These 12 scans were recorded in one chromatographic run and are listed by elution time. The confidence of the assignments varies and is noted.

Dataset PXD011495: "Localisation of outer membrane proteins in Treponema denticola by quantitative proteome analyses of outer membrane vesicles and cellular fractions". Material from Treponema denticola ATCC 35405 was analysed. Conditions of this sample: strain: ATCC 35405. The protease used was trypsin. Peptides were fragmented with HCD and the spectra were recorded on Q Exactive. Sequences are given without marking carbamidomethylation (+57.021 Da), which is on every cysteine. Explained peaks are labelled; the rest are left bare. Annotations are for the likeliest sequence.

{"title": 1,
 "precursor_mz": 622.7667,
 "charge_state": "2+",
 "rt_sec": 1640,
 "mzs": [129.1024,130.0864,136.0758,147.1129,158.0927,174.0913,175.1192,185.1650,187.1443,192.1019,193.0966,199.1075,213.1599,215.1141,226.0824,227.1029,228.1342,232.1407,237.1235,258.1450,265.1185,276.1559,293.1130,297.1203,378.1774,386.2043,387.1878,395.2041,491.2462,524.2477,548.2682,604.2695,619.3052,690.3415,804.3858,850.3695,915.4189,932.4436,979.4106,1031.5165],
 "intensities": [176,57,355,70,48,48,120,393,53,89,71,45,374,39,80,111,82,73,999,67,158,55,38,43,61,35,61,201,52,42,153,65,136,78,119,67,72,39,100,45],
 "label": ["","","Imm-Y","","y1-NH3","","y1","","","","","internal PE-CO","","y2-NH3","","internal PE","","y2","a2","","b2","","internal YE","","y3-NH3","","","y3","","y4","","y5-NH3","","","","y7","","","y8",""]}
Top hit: TYENDPEYGR isolated at M+1 (prob. 0.99)
Share of listed intensity explained: 51%; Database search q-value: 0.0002

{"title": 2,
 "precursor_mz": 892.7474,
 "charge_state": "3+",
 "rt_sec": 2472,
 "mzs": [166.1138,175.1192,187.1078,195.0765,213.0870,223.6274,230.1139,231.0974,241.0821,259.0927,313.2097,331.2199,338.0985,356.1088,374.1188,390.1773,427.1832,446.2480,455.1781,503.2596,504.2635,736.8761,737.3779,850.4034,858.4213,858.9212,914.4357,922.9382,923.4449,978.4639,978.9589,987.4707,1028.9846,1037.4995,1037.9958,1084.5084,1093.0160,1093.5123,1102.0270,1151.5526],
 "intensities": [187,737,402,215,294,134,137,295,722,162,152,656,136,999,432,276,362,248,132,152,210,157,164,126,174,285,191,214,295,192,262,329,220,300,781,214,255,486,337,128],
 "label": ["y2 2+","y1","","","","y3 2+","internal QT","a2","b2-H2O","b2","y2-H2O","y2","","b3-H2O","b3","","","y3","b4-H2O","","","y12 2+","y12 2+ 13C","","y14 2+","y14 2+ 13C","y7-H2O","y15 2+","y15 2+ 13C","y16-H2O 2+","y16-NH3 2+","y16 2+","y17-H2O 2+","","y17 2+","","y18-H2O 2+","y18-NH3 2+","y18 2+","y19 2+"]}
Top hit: EEDVQTQ[+0.9840]ENENKQVAEELDDRR isolated at M+1 (prob. 0.45); else EEDVQTQENENKQVAEELDDRR isolated at M+2 (prob. 0.20); else EEDVQTQEN[+0.9840]ENKQVAEELDDRR isolated at M+1 (prob. 0.10)
The 1 Da shift has two readings: isotope or deamidation.

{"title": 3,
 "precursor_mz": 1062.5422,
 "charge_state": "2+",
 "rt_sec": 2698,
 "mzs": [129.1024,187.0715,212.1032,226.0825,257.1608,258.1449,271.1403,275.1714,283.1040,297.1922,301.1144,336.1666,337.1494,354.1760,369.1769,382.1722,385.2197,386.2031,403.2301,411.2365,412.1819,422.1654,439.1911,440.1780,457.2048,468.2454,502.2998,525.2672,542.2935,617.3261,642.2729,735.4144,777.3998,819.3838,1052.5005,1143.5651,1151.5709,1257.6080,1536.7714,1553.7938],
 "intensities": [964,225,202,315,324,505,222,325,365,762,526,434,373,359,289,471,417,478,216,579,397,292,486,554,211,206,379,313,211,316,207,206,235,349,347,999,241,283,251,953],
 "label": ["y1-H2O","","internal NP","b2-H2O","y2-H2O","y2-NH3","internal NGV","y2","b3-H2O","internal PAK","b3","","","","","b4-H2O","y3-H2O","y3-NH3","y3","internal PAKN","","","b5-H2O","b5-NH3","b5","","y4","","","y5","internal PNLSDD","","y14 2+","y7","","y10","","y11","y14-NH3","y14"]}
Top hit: ENGVGIPAKNPNLSDDVQQK isolated at M+1 (prob. 0.99)
Share of listed intensity explained: 75%; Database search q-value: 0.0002

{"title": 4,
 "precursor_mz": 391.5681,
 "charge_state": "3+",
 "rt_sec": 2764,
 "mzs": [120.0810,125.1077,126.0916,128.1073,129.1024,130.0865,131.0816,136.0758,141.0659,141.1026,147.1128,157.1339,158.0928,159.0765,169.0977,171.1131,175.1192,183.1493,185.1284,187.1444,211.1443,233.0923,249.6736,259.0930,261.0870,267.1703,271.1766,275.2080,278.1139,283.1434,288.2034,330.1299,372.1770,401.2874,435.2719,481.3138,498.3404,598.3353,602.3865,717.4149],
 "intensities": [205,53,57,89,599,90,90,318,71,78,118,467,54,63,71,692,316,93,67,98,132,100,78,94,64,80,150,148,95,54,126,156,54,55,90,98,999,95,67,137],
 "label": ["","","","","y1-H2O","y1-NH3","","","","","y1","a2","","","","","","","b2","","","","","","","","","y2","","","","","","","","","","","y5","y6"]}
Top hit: AIGTLDE[+14.0157]AIKK (prob. 0.70)

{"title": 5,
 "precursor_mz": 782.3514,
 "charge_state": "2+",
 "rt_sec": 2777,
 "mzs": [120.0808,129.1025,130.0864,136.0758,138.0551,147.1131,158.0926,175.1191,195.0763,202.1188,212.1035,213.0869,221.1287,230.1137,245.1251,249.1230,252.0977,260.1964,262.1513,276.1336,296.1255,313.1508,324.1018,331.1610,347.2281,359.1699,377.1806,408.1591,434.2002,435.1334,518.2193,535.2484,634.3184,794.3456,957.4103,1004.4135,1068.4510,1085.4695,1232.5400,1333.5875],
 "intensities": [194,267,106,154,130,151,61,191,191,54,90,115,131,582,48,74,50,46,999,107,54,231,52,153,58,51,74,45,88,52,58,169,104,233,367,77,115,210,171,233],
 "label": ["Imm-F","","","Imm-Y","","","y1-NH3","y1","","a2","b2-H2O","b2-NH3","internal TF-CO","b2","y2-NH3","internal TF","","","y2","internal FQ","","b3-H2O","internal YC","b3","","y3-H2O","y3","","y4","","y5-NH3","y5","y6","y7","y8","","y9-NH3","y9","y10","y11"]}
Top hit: TQTFQYCVTGDSR isolated at M+1 (prob. 0.99)
Share of listed intensity explained: 81%; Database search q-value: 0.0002

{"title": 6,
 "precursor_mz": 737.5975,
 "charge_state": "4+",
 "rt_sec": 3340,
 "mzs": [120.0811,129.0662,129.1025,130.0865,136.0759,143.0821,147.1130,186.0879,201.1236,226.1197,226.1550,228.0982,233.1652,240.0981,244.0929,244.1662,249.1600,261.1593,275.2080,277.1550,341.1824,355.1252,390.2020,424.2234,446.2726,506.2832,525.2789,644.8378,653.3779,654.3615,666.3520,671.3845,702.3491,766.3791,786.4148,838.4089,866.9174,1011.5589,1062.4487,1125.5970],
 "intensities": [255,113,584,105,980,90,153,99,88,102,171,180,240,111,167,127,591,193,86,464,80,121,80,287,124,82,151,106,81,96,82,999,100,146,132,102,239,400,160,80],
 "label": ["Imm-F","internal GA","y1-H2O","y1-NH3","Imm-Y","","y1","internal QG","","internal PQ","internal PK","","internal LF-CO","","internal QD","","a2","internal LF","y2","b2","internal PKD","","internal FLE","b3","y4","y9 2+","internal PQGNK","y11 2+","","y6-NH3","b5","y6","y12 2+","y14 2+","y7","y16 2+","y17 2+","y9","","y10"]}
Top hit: YLFLEQDSSMGGSGADYNPKDPQGNKK isolated at M+1 (prob. 0.99)
Share of listed intensity explained: 89%; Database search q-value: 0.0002

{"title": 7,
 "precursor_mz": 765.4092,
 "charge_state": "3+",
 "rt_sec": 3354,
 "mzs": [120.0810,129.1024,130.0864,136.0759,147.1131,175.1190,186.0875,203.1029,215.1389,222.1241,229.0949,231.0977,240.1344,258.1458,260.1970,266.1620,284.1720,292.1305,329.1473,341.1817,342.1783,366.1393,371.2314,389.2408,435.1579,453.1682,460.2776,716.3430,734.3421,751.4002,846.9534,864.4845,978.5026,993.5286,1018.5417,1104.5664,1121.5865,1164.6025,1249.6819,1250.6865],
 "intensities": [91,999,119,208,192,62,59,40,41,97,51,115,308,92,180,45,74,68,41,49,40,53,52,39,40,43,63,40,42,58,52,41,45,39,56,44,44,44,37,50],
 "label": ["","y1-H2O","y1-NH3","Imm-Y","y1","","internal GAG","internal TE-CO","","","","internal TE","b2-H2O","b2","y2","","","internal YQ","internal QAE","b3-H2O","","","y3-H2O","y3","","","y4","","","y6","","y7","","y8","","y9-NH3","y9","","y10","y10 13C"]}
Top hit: EKTELSGAGGIKQEIYQAELK isolated at M+2 (prob. 0.99)
Share of listed intensity explained: 76%; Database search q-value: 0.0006

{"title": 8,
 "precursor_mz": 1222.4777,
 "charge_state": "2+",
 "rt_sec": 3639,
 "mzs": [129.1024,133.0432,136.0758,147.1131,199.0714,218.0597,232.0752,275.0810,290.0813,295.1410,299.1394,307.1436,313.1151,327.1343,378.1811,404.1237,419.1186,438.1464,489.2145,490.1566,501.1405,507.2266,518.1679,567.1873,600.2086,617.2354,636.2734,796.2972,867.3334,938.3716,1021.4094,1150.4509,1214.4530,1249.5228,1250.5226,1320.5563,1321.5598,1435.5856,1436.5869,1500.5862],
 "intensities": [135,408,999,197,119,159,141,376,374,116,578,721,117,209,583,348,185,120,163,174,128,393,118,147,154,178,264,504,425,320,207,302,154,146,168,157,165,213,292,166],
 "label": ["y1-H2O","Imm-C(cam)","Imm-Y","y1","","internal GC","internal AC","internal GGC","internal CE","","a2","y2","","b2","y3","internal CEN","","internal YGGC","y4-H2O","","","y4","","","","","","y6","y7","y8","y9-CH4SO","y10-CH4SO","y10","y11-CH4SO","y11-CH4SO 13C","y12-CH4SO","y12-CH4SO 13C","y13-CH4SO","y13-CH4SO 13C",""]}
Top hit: YYGGCENVDAVEM[+15.9949]AACEEACK isolated at M+2 (prob. 0.98)
Share of listed intensity explained: 83%; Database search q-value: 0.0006

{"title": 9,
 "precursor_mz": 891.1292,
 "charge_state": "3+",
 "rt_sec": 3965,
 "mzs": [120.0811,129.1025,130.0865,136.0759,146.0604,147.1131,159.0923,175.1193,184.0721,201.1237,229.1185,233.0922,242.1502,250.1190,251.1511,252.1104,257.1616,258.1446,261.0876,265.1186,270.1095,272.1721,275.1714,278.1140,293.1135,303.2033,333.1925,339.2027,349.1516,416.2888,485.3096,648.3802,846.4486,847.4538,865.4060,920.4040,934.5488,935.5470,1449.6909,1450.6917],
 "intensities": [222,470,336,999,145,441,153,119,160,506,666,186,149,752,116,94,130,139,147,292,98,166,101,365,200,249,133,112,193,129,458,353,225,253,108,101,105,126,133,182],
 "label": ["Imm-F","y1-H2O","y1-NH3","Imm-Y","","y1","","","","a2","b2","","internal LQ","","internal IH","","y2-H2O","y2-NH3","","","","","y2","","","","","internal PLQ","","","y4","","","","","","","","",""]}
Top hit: VELQANNIHIFGDADQEKYPLQK isolated at M+1 (prob. 0.55)

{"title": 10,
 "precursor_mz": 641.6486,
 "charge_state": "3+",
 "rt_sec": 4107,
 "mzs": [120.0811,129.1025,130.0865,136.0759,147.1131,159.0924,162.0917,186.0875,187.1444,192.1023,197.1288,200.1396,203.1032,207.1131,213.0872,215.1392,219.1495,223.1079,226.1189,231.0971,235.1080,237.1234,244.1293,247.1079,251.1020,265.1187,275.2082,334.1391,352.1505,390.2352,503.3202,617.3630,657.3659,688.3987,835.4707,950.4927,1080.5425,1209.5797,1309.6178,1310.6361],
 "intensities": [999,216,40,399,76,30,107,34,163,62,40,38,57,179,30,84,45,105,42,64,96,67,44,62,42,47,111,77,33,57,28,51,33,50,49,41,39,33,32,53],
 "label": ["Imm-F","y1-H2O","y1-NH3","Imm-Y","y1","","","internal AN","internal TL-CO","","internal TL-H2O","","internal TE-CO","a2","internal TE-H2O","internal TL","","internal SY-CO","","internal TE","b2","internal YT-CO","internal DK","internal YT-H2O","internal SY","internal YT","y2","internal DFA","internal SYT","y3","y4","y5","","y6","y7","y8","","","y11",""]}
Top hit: FSYTLTEEDFANIDKK isolated at M+2 (prob. 0.99)
Share of listed intensity explained: 88%; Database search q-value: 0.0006

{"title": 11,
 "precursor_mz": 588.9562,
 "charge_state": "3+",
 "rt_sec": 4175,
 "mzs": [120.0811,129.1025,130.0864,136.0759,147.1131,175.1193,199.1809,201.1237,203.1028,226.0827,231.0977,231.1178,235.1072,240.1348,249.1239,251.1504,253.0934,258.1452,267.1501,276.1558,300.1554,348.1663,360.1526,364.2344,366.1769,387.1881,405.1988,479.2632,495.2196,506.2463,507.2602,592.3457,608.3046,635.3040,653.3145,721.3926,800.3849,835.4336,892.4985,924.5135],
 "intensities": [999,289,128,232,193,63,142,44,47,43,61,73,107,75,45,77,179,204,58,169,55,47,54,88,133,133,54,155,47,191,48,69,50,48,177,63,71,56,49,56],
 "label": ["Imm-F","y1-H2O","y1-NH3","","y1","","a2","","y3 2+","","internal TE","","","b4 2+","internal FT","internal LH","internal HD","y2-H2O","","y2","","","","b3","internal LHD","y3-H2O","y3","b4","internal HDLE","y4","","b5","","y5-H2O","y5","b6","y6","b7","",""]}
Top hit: ILHDLENEFFTEEK isolated at M+1 (prob. 0.99)
Share of listed intensity explained: 80%; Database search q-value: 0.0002

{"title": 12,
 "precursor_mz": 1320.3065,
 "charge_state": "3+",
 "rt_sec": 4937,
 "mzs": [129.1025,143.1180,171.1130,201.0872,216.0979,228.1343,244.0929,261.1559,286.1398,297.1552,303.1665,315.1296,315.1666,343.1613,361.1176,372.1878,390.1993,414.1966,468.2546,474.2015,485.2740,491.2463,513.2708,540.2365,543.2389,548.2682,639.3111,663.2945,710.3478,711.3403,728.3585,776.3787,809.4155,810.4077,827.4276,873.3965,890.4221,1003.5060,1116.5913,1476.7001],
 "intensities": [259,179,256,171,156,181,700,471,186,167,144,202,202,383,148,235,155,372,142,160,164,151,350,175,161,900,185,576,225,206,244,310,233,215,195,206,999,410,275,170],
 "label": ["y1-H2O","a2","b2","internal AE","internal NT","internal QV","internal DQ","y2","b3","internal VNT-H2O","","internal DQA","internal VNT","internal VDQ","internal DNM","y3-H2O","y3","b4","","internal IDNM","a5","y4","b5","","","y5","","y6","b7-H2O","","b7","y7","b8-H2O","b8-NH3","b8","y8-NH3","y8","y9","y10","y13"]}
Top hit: AVDQVNTVIAEELDGADALDQAEIDNMLINLDGTENK isolated at M+2 (prob. 0.90)
Share of listed intensity explained: 91%; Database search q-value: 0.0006